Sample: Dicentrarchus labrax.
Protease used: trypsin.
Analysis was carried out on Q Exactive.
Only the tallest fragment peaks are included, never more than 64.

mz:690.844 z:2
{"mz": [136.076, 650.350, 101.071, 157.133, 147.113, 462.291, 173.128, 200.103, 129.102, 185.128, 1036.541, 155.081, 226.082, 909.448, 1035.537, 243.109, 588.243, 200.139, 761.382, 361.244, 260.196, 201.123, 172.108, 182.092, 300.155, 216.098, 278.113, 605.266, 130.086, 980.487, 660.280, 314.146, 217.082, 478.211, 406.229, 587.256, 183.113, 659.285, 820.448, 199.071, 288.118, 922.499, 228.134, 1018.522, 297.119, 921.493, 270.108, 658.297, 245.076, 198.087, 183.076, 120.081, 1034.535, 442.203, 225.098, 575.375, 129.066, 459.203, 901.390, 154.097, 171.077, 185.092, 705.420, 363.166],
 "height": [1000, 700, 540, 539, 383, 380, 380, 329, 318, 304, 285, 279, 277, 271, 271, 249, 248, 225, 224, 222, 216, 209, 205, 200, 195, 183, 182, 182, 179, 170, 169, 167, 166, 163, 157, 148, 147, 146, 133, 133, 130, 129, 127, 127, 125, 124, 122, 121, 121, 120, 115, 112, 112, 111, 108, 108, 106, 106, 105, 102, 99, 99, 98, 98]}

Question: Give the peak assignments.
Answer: [(101.07, "Q immonium"), (120.08, "F immonium"), (129.10, "y1-H2O"), (130.09, "y1-NH3"), (147.11, "y1"), (157.13, "a2"), (185.13, "b2"), (200.14, "y2-H2O"), (201.12, "y2-NH3"), (270.11, "int DTA-H2O"), (288.12, "int DTA"), (300.16, "b3"), (406.23, "y4"), (650.35, "y6"), (761.38, "y7-NH3"), (909.45, "y8"), (980.49, "y9")]

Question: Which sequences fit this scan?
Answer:
1. ALDTAMQPFTSAK - near certain

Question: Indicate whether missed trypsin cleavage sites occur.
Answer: There are none.